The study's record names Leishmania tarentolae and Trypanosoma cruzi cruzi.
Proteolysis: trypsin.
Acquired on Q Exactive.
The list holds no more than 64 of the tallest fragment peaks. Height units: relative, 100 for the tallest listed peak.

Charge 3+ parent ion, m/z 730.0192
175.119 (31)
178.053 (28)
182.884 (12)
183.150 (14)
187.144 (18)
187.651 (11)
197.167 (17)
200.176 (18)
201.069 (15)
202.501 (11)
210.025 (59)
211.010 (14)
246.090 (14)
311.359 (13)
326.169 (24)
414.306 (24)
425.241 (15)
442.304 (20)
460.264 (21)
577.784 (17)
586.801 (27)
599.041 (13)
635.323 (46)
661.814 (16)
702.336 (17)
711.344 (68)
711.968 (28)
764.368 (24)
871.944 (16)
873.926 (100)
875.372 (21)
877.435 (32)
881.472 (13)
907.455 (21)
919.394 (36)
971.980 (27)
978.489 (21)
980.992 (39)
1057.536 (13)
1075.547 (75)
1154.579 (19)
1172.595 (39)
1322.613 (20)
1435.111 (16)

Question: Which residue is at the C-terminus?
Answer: Arginine, i.e. R.

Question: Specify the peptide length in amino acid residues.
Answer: The peptide has 19 residues.

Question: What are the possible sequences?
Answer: {"MNEAN(deam)RTTPPPTLETIMDR": "highly likely"}

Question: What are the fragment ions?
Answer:
y1	175.119
b2	246.090
y10^2	586.801
y5	635.323
y6	764.368
y15^2	871.944
y7	877.435
y16^2	907.455
b8	919.394
y17^2	971.980
y8	978.489
y9-18	1057.536
y9	1075.547
y10-18	1154.579
y10	1172.595

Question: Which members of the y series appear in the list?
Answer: y1, y5, y6, y7, y8, y9, y10, y15, y16 and y17.

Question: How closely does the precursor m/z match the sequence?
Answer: m/z (calc) = 730.0173; error = +2.6 ppm.

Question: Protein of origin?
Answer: LysM domain-containing protein (C4B63_188g53, A0A2V2UPC4, Trypanosoma cruzi), residues 146 to 164 (not unique: other genes encoding it, 3).

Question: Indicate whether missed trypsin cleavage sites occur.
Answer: It contains 1, located after R6.